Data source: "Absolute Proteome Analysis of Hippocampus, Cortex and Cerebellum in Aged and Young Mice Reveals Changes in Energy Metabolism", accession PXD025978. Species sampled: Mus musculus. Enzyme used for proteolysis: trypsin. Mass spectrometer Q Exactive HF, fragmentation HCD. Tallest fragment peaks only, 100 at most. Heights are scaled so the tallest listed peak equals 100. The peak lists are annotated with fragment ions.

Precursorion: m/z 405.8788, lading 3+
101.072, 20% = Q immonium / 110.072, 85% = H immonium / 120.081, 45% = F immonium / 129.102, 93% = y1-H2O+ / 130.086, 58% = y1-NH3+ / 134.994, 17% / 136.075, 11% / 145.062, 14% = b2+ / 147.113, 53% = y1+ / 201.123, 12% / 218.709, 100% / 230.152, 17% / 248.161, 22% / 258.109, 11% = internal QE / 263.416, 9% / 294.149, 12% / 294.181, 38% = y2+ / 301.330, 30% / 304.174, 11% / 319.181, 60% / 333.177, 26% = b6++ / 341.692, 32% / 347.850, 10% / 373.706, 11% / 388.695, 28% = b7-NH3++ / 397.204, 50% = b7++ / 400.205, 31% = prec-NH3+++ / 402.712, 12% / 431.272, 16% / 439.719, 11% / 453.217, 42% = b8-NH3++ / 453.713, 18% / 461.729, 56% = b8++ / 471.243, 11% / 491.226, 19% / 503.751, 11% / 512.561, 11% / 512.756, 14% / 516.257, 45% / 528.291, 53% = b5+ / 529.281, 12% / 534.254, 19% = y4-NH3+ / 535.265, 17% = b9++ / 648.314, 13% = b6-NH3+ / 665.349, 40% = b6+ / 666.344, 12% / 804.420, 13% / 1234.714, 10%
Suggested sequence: SGRLNHQEFK [0.99]
Chemical formula: C52H82N18O16; Theoretical neutral mass: 1214.6156 Da; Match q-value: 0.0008; Source protein: Spectrin alpha chain, non-erythrocytic 1 (Sptan1, P16546); Position in protein: 2340-2349; Observed mass: 1214.615 Da